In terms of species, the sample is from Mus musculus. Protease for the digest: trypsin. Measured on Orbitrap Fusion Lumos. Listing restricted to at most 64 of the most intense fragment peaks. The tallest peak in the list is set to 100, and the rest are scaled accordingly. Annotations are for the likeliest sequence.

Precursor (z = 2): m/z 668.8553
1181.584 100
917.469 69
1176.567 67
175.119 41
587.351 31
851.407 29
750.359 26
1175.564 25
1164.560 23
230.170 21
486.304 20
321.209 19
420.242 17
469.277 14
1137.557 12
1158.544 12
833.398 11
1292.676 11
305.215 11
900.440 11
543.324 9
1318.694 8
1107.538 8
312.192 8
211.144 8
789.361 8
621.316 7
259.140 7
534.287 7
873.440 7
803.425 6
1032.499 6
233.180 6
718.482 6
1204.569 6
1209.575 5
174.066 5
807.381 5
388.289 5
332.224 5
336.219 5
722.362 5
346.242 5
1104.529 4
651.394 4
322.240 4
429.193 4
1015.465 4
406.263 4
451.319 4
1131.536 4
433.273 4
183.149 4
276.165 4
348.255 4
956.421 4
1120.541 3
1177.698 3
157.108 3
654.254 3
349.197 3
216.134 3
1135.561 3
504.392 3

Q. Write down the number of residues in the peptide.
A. It has 9 residues.

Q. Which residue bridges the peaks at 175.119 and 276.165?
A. Gap: 101.046 | Match: threonine (T) | Residue mass: 101.048

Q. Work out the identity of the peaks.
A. 175.119 = y1; 276.165 = y2; 486.304 = y4; 587.351 = y5; 803.425 = y7; 917.469 = y8; 420.242 = b1; 534.287 = b2; 621.316 = b3; 750.359 = b4; 851.407 = b5; 157.108 = y1-H2O; 259.140 = y2-NH3; 469.277 = y4-NH3; 900.440 = y8-NH3; 833.398 = b5-H2O; 722.362 = a4; 312.192 = internal TPL; 305.215 = tag ion

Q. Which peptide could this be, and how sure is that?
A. [TMTpro]-DNSETPLTR, probability 99%

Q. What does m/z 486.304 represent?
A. You are looking at y4 at m/z 486.304, which corresponds to the last 4 residues (PLTR), charge 1+.

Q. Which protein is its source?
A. Ladinin-1 (Lad1, P57016), residues 394 to 402.

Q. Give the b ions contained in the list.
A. b1, b2, b3, b4 and b5.